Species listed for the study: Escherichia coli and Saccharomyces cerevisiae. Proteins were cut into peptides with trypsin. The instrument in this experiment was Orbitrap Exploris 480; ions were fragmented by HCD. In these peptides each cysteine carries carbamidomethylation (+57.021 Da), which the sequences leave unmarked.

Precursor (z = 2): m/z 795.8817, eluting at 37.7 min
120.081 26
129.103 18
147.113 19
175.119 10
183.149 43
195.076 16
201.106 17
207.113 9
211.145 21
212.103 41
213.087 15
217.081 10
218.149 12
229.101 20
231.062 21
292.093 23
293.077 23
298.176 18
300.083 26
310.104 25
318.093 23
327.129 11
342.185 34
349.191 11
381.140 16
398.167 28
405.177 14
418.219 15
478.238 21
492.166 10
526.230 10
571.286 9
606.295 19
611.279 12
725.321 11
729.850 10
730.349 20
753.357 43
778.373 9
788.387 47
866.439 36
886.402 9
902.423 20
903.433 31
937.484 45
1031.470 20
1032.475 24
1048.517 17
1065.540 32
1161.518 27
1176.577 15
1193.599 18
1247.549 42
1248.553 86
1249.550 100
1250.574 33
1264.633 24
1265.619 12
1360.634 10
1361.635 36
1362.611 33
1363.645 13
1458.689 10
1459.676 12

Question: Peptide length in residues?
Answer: The peptide is 14 residues long.

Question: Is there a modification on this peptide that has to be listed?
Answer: No, nothing to report.

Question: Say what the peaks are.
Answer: {"147.113": "y1", "218.149": "y2", "349.191": "y3", "478.238": "y4", "606.295": "y5", "753.357": "y6", "866.439": "y7", "937.484": "y8", "1065.540": "y9", "1193.599": "y10", "1264.633": "y11", "212.103": "b2", "327.129": "b3", "398.167": "b4", "526.230": "b5", "725.321": "b7", "129.103": "y1-H2O", "1048.517": "y9-NH3", "1176.577": "y10-NH3", "1361.635": "y12-H2O", "1458.689": "y13-H2O", "1459.676": "y13-NH3", "729.850": "y13-H2O^2", "730.349": "y13-NH3^2", "195.076": "b2-NH3", "310.104": "b3-NH3", "381.140": "b4-NH3", "213.087": "int PD", "405.177": "int FQE", "611.279": "int PDAQQA", "120.081": "imm(F)"}

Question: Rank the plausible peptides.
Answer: NPDAQQAIFQEMAK
Match confidence: near certain, 99%